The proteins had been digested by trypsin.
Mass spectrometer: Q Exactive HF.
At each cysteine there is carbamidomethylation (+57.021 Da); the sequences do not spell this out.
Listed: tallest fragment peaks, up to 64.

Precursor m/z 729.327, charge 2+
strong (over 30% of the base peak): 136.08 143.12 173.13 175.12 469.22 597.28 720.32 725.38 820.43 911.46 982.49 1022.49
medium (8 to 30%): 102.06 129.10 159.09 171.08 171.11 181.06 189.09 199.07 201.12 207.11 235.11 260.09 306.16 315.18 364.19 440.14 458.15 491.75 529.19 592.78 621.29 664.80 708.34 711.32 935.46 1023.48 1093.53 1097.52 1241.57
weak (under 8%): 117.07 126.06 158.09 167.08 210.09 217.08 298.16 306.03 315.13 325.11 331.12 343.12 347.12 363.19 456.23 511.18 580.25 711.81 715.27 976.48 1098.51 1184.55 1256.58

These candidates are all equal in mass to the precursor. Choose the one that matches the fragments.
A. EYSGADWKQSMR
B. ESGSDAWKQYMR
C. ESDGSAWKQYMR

The answer is B, ESGSDAWKQYMR.

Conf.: near certain, 99%
Ion assignments:
- 175.12: y(1)+
- 306.16: y(2)+
- 469.22: y(3)+
- 597.28: y(4)+
- 725.38: y(5)+
- 911.46: y(6)+
- 456.23: y(6)++
- 982.49: y(7)+
- 491.75: y(7)++
- 1097.52: y(8)+
- 1184.55: y(9)+
- 592.78: y(9)++
- 1241.57: y(10)+
- 621.29: y(10)++
- 664.80: y(11)++
- 217.08: b(2)+
- 158.09: y(1)-NH3+
- 580.25: y(4)-NH3+
- 708.34: y(5)-NH3+
- 199.07: b(2)-H2O+
- 343.12: b(4)-H2O+
- 458.15: b(5)-H2O+
- 529.19: b(6)-H2O+
- 715.27: b(7)-H2O+
- 102.06: a(1)+
- 189.09: a(2)+
- 720.32: p-H2O++
- 260.09: internal GSD
- 315.18: internal WK
- 331.12: internal GSDA
- 347.12: internal SGSD
- 136.08: Imm-Y
- 159.09: Imm-W